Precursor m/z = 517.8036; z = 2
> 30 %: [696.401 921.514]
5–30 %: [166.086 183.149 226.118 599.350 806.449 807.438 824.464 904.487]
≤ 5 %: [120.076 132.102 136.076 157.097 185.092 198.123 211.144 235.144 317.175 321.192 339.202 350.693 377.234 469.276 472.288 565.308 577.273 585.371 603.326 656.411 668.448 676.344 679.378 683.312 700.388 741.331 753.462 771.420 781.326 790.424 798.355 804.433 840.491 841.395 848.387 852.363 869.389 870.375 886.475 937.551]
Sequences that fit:
#1 LPQPPRDVL	98%
Modified residues: none | Theoretical neutral mass: 1033.5920 Da | Explained intensity: 75% | Backbone bonds with an ion: 6 of 8 | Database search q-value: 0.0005 | Source protein: StAR-related lipid transfer protein 13 (STARD13, Q9Y3M8) | Species: Homo sapiens | Order not shown by the fragments: P5-D7
Identified fragments:
  132.102 y1 +L
  599.350 y5
  696.401 y6 +P
  824.464 y7 +Q
  921.514 y8 +P
  211.144 b2 +LP
  339.202 b3 +Q
  804.433 b7
  679.378 y6-NH3
  806.449 y7-H2O
  807.438 y7-NH3
  904.487 y8-NH3
  321.192 b3-H2O
  886.475 b8-NH3
  183.149 a2
  198.123 internal PQ-CO
  226.118 internal PQ
  565.308 internal PPRDV

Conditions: Sampled organism(s): Homo sapiens. No digest: the peptides were measured without adding a protease. The spectra were recorded on Q Exactive.